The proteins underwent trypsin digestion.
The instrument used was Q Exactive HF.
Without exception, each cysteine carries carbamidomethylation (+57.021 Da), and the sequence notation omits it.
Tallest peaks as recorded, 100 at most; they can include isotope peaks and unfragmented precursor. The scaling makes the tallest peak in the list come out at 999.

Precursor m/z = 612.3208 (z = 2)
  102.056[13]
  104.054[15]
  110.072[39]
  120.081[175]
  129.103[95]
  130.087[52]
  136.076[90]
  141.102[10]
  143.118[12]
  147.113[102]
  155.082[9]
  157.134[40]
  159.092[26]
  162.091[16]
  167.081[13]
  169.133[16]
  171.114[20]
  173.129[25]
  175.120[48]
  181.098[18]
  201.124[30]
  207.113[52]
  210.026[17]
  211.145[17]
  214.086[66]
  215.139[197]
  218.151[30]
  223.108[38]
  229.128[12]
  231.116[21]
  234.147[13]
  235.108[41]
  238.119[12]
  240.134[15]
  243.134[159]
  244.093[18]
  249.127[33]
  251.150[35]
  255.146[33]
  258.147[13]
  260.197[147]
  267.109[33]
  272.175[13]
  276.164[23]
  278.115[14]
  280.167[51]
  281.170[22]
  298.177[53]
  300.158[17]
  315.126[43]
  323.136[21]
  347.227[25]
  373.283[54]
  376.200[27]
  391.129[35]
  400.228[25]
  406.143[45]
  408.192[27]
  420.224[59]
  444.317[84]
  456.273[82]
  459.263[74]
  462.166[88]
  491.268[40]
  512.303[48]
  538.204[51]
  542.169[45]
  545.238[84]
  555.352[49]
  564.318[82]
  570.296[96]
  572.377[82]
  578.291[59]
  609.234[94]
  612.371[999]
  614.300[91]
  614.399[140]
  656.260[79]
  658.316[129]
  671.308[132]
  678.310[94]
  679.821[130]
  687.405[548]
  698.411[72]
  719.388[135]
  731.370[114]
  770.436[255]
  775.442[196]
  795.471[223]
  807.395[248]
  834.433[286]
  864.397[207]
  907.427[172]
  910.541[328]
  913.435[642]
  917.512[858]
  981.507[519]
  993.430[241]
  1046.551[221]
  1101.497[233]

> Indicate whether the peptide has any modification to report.
Yes. Mods: oxidation on M4.

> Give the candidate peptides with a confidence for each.
IEFM(+15.99)DQAILK
Chance of being right: 99%
Other candidates: n/a

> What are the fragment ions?
m/z 102.056: Imm-E
m/z 104.054: Imm-M
m/z 120.081: Imm-F
m/z 129.103: y(1)-H2O
m/z 130.087: y(1)-NH3
m/z 147.113: y(1)
m/z 215.139: a(2)
m/z 243.134: b(2)
m/z 260.197: y(2)
m/z 373.283: y(3)
m/z 391.129: internal-M(+15.99)DQ
m/z 444.317: y(4)
m/z 462.166: internal-M(+15.99)DQA
m/z 555.352: y(5)-NH3
m/z 572.377: y(5)
m/z 687.405: y(6)
m/z 770.436: y(7)-CH4SO
m/z 834.433: y(7)
m/z 917.512: y(8)-CH4SO
m/z 981.507: y(8)
m/z 1046.551: y(9)-CH4SO

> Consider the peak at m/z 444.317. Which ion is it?
The ion y(4) accounts for m/z 444.317: the last 4 residues (AILK), charge 1+.

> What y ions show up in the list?
y1, y2, y3, y4, y5, y6, y7 and y8.

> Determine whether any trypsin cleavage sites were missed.
There are none.